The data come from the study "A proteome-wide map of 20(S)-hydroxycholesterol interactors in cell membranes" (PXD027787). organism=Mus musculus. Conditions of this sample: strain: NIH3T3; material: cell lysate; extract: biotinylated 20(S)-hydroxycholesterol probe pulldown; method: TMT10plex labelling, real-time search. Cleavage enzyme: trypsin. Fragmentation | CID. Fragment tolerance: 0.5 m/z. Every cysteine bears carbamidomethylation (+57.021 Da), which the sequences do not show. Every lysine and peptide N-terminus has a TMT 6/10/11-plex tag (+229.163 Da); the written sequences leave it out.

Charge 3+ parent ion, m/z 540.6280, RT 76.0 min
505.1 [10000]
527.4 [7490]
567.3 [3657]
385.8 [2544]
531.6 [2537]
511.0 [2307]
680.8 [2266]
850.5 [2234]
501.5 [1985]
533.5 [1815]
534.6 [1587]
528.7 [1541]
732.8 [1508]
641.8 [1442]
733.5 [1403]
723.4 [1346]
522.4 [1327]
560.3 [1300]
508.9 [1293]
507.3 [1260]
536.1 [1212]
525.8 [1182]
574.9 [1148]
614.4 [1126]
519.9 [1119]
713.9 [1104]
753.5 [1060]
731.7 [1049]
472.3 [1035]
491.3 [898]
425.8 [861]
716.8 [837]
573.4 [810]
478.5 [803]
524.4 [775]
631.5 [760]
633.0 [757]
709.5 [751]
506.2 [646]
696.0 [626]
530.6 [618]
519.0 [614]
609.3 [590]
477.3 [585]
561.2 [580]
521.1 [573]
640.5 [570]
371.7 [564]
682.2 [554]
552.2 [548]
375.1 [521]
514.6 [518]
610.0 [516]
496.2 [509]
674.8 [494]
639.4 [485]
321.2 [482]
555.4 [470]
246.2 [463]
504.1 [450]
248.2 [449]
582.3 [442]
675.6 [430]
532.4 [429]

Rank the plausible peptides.
1. LEAARPADAGTYR (confident)

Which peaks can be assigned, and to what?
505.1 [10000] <unknown>
527.4 [7490] <b8 2+>
567.3 [3657] <y5>
385.8 [2544] <b5 2+>
531.6 [2537] <unknown>
511.0 [2307] <unknown>
680.8 [2266] <unknown>
850.5 [2234] <y8>
501.5 [1985] <unknown>
533.5 [1815] <unknown>
534.6 [1587] <unknown>
528.7 [1541] <unknown>
732.8 [1508] <unknown>
641.8 [1442] <b11 2+>
733.5 [1403] <unknown>
723.4 [1346] <b12 2+>
522.4 [1327] <unknown>
560.3 [1300] <unknown>
508.9 [1293] <unknown>
507.3 [1260] <unknown>
536.1 [1212] <unknown>
525.8 [1182] <unknown>
574.9 [1148] <y11 2+>
614.4 [1126] <b4>
519.9 [1119] <unknown>
713.9 [1104] <unknown>
753.5 [1060] <y7 or b5-NH3>
731.7 [1049] <unknown>
472.3 [1035] <b2>
491.3 [898] <unknown>
425.8 [861] <unknown>
716.8 [837] <unknown>
573.4 [810] <unknown>
478.5 [803] <unknown>
524.4 [775] <unknown>
631.5 [760] <unknown>
633.0 [757] <unknown>
709.5 [751] <unknown>
506.2 [646] <unknown>
696.0 [626] <unknown>
530.6 [618] <unknown>
519.0 [614] <unknown>
609.3 [590] <unknown>
477.3 [585] <unknown>
561.2 [580] <unknown>
521.1 [573] <unknown>
640.5 [570] <unknown>
371.7 [564] <unknown>
682.2 [554] <y6>
552.2 [548] <unknown>
375.1 [521] <unknown>
514.6 [518] <unknown>
610.0 [516] <unknown>
496.2 [509] <y4>
674.8 [494] <unknown>
639.4 [485] <y12 2+>
321.2 [482] <y2-NH3>
555.4 [470] <unknown>
246.2 [463] <unknown>
504.1 [450] <unknown>
248.2 [449] <unknown>
582.3 [442] <unknown>
675.6 [430] <unknown>
532.4 [429] <unknown>

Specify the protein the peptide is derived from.
Immunoglobulin superfamily member 8 (Igsf8, Q8R366), residues 391 to 403.

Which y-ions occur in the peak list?
y4, y5, y6, y8, y11 and y12.